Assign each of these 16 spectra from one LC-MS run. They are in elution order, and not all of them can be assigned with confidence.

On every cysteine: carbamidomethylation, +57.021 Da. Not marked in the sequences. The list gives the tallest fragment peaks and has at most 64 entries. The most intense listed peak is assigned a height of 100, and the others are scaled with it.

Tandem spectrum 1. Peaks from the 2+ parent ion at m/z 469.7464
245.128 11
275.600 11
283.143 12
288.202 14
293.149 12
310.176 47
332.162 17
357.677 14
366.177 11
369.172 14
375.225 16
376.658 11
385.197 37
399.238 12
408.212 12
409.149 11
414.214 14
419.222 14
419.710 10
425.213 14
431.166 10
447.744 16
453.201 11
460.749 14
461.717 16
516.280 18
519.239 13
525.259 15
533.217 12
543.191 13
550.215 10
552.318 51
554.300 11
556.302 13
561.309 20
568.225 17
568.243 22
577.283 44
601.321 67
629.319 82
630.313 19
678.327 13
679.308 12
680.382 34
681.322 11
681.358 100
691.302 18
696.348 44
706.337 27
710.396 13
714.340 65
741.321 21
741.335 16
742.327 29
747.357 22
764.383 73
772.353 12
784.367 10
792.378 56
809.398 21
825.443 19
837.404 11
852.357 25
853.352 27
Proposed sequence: NNRPFYK
Confidence: 30%
Not ruled out: something else [70%]
Precursor neutral mass: 937.478 Da
Fragment assignments: {"629.319": "b5", "764.383": "a6", "601.321": "a5", "792.378": "b6", "310.176": "y2", "385.197": "b3", "460.749": "prec-H2O²⁺", "710.396": "y5", "293.149": "y2-NH3", "554.300": "y4"}

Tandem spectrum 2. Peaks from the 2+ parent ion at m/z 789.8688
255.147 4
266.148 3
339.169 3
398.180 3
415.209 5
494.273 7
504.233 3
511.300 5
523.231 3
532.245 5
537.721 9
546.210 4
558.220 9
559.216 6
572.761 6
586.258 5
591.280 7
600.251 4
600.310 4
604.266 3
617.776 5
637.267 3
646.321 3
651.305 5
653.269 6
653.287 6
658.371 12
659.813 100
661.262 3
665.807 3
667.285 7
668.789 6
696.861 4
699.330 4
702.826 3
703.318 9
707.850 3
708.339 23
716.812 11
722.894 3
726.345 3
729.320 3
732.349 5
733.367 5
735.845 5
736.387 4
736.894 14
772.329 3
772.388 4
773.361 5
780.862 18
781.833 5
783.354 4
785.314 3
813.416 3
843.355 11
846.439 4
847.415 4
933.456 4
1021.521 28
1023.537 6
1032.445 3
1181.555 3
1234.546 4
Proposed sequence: YPHCPEHFHQVK
Confidence: 98%
Modified residues: only the fixed ones
Formula: C72H99N21O18S
Explained intensity: 52%
Precursor neutral mass: 1577.723 Da
Fragment assignments: {"659.813": "y10²⁺", "1021.521": "y8", "708.339": "y11²⁺", "780.862": "prec-H2O²⁺", "658.371": "y5", "716.812": "b11²⁺", "558.220": "b4", "591.280": "y9²⁺", "494.273": "y4-NH3", "667.285": "b10²⁺", "651.305": "y10-NH3²⁺", "511.300": "y4", "699.330": "y11-H2O²⁺", "1181.555": "y9", "398.180": "b3", "637.267": "b5-H2O"}

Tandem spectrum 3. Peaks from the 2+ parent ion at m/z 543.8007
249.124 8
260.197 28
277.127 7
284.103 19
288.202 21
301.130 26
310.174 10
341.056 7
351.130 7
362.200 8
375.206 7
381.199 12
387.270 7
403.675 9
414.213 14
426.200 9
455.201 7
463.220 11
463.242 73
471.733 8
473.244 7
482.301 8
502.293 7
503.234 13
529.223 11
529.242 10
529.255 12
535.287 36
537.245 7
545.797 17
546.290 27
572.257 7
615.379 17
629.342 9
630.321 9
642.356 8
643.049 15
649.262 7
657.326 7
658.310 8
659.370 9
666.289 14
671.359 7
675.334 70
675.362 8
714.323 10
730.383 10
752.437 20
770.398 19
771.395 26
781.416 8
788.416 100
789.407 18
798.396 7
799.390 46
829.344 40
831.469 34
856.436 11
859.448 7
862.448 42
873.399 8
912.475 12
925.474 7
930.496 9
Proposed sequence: RAAEIEELR
Confidence: 95%
Modified residues: none
Formula: C45H79N15O16
Explained intensity: 29%
Precursor neutral mass: 1085.587 Da
Fragment assignments: {"788.416": "y6", "799.390": "b7", "535.287": "prec-NH3²⁺", "546.290": "y4", "771.395": "a7", "288.202": "y2", "770.398": "y6-H2O", "529.255": "y4-NH3", "912.475": "b8", "659.370": "y5", "859.448": "y7"}

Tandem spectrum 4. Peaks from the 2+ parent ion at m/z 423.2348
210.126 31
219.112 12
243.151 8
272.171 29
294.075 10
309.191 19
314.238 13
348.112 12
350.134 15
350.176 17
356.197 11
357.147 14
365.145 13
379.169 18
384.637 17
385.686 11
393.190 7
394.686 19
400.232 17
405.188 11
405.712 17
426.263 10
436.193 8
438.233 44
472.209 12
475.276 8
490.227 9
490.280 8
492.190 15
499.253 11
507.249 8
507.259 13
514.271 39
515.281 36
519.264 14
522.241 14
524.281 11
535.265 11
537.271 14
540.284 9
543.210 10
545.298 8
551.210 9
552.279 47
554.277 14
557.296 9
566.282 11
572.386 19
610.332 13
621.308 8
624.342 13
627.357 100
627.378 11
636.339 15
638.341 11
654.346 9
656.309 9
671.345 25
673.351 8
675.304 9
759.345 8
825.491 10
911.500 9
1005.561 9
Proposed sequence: none found
Precursor neutral mass: 844.455 Da

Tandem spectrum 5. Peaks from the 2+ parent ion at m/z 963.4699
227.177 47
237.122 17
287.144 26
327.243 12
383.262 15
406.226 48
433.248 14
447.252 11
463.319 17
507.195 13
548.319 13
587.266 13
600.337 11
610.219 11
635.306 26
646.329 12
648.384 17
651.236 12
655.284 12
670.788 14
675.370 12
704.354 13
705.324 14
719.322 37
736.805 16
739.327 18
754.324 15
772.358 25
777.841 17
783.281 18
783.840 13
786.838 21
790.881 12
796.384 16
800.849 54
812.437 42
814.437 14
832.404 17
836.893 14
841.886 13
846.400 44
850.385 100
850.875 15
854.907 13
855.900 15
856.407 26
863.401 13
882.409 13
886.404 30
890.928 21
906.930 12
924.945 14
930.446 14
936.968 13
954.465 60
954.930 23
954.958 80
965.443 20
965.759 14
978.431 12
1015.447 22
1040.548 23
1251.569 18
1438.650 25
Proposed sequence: LVVYGEHIENHNDSTAK
Confidence: 70%
Not ruled out: something else [30%]
Precursor neutral mass: 1924.925 Da
Fragment assignments: {"954.958": "prec-NH3²⁺", "954.465": "prec-H2O²⁺", "406.226": "y4", "846.400": "b15-NH3²⁺", "886.404": "y8", "635.306": "y6", "772.358": "y7", "1040.548": "b9", "1015.447": "y9", "854.907": "b15²⁺", "646.329": "b11²⁺", "906.930": "y16²⁺", "447.252": "b8-H2O²⁺"}

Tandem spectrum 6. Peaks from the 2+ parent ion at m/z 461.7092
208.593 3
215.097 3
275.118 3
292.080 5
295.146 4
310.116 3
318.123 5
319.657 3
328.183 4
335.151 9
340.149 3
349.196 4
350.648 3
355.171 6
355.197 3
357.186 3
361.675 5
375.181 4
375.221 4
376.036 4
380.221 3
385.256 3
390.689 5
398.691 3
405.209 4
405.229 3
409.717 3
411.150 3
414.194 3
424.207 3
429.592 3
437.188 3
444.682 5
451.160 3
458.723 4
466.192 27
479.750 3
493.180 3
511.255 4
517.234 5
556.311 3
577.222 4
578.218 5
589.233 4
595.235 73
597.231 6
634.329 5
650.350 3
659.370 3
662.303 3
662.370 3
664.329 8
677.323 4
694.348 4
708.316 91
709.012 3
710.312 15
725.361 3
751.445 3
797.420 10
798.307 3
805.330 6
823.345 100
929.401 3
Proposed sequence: VDLEMCR
Confidence: 95%
Modified residues: only the fixed ones
Formula: C36H63N11O13S2
Explained intensity: 60%
Precursor neutral mass: 921.404 Da
Fragment assignments: {"823.345": "y6", "708.316": "y5", "595.235": "y4", "466.192": "y3", "335.151": "y2", "805.330": "y6-H2O", "292.080": "int MC", "318.123": "y2-NH3", "328.183": "b3", "577.222": "y4-H2O"}

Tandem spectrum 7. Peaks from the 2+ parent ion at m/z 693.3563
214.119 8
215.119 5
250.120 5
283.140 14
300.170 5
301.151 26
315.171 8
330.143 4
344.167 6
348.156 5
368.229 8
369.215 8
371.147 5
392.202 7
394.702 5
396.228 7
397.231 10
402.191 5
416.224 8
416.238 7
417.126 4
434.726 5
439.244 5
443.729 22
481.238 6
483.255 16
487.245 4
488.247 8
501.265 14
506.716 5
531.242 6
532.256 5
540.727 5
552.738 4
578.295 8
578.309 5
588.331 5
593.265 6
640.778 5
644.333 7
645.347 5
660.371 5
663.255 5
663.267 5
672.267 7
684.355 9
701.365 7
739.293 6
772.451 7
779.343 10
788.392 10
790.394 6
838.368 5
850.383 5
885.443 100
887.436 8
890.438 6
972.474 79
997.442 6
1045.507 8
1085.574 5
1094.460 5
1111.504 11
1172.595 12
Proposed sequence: unassigned
Precursor neutral mass: 1384.698 Da

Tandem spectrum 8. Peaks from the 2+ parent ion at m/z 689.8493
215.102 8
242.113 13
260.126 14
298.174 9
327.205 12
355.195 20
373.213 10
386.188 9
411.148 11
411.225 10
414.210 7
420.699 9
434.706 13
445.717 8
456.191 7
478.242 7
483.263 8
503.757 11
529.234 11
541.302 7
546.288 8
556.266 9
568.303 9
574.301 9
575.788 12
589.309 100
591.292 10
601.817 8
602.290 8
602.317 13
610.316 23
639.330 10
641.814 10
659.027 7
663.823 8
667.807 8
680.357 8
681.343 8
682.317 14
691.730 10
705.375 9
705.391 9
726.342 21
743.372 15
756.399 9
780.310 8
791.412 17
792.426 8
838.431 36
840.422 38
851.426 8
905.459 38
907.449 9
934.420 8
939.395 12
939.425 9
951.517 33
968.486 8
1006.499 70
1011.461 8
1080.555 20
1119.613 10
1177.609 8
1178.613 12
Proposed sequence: NSPELLDAQYTK
Confidence: 95%
Modified residues: none
Formula: C60H95N15O22
Explained intensity: 32%
Precursor neutral mass: 1377.684 Da
Fragment assignments: {"589.309": "y10²⁺", "840.422": "b8", "838.431": "y7", "951.517": "y8", "610.316": "y5", "1080.555": "y9", "411.148": "b4-NH3", "411.225": "y3", "568.303": "int PELLD", "681.343": "prec-NH3²⁺", "1177.609": "y10"}

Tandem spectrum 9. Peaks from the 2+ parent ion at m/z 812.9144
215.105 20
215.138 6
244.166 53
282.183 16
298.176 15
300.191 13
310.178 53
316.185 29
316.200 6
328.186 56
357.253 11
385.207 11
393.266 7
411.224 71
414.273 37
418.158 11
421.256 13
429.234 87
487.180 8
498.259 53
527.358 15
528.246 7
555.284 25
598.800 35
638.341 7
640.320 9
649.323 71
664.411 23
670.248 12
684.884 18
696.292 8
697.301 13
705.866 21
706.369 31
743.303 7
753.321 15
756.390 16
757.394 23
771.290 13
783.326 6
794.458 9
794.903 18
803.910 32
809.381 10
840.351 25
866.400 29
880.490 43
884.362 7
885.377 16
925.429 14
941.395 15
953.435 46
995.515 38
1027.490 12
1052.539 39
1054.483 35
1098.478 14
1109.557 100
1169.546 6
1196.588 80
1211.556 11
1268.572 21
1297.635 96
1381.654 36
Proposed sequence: [+42.0106]-ASITSGGDTEHLGIPK
Confidence: 60%
Not ruled out: something else [40%]
Precursor neutral mass: 1623.814 Da
Fragment assignments: {"244.166": "y2", "414.273": "y4", "1381.654": "b14", "803.910": "prec-H2O²⁺", "664.411": "y6", "1268.572": "b13", "756.390": "y15²⁺", "527.358": "y5", "1098.478": "b11", "357.253": "y3", "1211.556": "b12"}

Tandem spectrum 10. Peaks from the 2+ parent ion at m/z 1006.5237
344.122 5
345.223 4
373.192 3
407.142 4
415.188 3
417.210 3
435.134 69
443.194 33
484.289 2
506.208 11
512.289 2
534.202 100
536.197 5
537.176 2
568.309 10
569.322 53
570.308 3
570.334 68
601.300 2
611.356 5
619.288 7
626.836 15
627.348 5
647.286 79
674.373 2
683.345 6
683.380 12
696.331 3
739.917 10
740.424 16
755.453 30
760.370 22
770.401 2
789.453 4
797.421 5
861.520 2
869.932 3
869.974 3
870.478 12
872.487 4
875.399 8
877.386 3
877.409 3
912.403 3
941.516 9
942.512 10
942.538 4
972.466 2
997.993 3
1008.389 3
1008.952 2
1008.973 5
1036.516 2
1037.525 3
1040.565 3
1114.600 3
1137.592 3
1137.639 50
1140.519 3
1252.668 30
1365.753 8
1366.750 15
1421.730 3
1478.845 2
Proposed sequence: [-17.0265]-QYCVILDPVADGKPQLGR
Confidence: 99%
Modified residues: cyclisation to pyroglutamate on the N-terminus
Formula: C89H142N24O27S
Explained intensity: 81%
Precursor neutral mass: 2011.033 Da
Fragment assignments: {"534.202": "b4", "647.286": "b5", "435.134": "b3", "570.334": "y5", "569.322": "y11²⁺", "1137.639": "y11", "755.453": "y7", "1252.668": "y12", "760.370": "b6", "740.424": "y14²⁺ M+1", "626.836": "y12²⁺", "683.380": "y13²⁺", "870.478": "y8", "506.208": "a4", "739.917": "y14²⁺", "942.512": "y9 M+1", "568.309": "int PVADGK", "941.516": "y9", "875.399": "b7", "1365.753": "y13", "619.288": "a5", "407.142": "a3", "345.223": "y3", "789.453": "y15²⁺", "373.192": "int CVI", "997.993": "prec-NH3²⁺", "512.289": "y10-NH3²⁺", "674.373": "y13-H2O²⁺", "1478.845": "y14"}

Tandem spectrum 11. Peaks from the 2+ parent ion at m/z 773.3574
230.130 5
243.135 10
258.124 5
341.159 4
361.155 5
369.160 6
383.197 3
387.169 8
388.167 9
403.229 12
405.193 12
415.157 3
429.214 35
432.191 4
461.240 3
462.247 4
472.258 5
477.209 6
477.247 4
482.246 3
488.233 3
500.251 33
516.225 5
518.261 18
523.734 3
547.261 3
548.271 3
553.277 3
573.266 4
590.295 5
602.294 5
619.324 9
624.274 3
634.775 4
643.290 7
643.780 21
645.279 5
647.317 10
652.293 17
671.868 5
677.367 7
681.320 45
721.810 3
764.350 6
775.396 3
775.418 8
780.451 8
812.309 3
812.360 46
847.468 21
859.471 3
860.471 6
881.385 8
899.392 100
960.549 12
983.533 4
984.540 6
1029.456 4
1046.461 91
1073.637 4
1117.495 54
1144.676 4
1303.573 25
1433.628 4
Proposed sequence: LEWAFSMYDIDR
Confidence: 99%
Modified residues: none
Formula: C71H100N16O21S
Explained intensity: 74%
Precursor neutral mass: 1544.700 Da
Fragment assignments: {"899.392": "y7", "1046.461": "y8", "1117.495": "y9", "812.360": "y6", "681.320": "y5", "429.214": "b3", "500.251": "b4", "1303.573": "y10", "643.780": "y10-NH3²⁺", "518.261": "y4", "652.293": "y10²⁺", "403.229": "y3", "405.193": "int WAF", "243.135": "b2", "647.317": "b5", "619.324": "a5", "881.385": "y7-H2O", "387.169": "int EWA", "643.290": "y10-H2O²⁺", "764.350": "prec-H2O²⁺", "472.258": "a4", "230.130": "int WA-CO", "258.124": "int WA", "523.734": "y8²⁺", "482.246": "b4-H2O"}

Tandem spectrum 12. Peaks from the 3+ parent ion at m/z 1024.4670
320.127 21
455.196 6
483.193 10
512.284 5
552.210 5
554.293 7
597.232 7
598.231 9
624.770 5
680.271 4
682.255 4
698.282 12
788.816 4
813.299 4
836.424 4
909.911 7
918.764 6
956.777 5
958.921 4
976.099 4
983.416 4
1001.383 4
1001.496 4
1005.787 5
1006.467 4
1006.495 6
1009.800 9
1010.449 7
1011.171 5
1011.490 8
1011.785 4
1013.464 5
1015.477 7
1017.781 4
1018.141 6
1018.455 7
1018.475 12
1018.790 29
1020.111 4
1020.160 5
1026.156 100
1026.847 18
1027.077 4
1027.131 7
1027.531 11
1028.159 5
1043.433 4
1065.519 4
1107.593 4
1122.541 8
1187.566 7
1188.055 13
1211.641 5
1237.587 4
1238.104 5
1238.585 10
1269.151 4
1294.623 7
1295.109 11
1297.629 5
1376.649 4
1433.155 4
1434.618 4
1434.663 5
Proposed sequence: no reliable match
Precursor neutral mass: 3070.379 Da

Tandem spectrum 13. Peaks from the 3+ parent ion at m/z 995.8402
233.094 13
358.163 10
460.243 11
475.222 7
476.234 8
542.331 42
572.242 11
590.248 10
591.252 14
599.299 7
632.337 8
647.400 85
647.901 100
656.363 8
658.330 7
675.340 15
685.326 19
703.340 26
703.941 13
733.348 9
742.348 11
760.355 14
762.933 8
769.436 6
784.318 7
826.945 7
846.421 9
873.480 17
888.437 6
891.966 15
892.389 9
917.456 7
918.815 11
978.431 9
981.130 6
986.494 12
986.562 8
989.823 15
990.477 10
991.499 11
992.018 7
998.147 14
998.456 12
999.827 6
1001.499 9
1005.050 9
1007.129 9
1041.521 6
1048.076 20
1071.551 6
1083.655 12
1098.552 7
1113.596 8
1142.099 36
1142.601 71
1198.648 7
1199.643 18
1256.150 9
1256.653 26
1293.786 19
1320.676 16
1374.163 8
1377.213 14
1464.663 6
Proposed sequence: RAELEKEEIQLALEEAESALEQEEAK
Confidence: 60%
Not ruled out: something else [40%]
Precursor neutral mass: 2984.499 Da
Fragment assignments: {"989.823": "prec-H2O³⁺", "991.499": "b17²⁺", "358.163": "y6-H2O²⁺", "846.421": "y7", "476.234": "y4", "826.945": "b14²⁺", "917.456": "y8"}

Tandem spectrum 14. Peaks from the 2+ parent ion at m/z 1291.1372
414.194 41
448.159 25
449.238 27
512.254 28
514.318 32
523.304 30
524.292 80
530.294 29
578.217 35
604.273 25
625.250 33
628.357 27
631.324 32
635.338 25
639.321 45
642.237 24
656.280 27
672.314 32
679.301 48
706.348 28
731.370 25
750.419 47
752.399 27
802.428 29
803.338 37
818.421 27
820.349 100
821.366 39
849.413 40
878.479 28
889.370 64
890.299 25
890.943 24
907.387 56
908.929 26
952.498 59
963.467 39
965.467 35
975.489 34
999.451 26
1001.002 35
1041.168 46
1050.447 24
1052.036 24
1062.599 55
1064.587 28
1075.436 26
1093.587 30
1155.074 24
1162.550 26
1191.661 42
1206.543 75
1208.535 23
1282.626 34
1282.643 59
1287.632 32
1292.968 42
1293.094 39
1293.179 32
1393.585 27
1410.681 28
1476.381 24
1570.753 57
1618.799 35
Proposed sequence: no peptide assigned
Precursor neutral mass: 2580.260 Da

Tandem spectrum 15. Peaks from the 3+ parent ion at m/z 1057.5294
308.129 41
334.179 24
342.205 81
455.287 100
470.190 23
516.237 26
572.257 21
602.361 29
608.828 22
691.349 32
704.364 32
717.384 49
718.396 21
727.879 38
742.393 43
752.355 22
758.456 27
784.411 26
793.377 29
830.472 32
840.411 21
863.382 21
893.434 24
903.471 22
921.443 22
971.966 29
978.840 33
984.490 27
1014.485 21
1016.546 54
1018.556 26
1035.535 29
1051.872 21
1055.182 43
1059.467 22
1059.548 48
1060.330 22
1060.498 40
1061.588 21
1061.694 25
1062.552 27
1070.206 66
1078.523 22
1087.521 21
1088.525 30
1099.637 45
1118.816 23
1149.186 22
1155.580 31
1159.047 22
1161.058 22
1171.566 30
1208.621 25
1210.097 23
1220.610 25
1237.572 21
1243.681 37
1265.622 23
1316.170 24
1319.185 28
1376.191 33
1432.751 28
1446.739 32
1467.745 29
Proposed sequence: LDIIFDLWDVSNDGLLDQNELAHLISAM
Confidence: 90%
Modified residues: none
Formula: C142H220N34O46S
Explained intensity: 27%
Precursor neutral mass: 3169.566 Da
Fragment assignments: {"455.287": "b4", "342.205": "b3", "1016.546": "b8", "717.384": "b6", "742.393": "y7", "308.129": "y3", "727.879": "y13²⁺", "830.472": "b7", "602.361": "b5", "784.411": "y14²⁺", "1208.621": "y11-H2O", "1051.872": "prec-NH3³⁺"}

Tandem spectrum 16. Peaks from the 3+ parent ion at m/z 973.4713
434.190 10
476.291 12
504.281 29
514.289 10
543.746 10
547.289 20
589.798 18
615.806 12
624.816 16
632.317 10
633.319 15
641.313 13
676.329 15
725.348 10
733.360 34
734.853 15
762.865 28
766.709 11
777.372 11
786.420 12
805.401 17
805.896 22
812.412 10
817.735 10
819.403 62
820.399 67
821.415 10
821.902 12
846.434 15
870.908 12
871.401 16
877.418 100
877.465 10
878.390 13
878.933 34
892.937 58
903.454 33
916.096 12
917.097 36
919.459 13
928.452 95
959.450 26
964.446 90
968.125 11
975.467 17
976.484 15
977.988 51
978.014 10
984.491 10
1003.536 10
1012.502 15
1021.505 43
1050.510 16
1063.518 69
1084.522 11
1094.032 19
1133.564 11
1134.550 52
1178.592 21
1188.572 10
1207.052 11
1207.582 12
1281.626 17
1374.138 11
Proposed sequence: GHSHFVSDVVISSDGLFAVSGSWDGSLR
Confidence: 90%
Modified residues: none
Formula: C129H192N36O42
Explained intensity: 61%
Precursor neutral mass: 2917.392 Da
Fragment assignments: {"877.418": "y8", "928.452": "b18²⁺", "964.446": "y9", "1063.518": "y10", "820.399": "y7", "819.403": "b16²⁺", "892.937": "b17²⁺", "1134.550": "y11", "977.988": "b19²⁺", "1021.505": "b20²⁺", "733.360": "y6", "762.865": "b15²⁺", "1178.592": "b11", "547.289": "y5", "589.798": "b11²⁺", "1281.626": "y12", "1012.502": "b20-H2O²⁺", "633.319": "b12²⁺", "641.313": "y12²⁺", "919.459": "b18-H2O²⁺", "870.908": "y17²⁺", "1084.522": "b22-H2O²⁺", "632.317": "y12-H2O²⁺", "434.190": "b8²⁺", "725.348": "b14-H2O²⁺"}

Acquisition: Organism: Adineta vaga. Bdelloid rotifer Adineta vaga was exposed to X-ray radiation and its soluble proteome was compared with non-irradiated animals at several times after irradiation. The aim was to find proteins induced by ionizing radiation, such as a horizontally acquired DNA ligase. Cleavage enzyme: trypsin. Measurements were performed with timsTOF Pro as the instrument.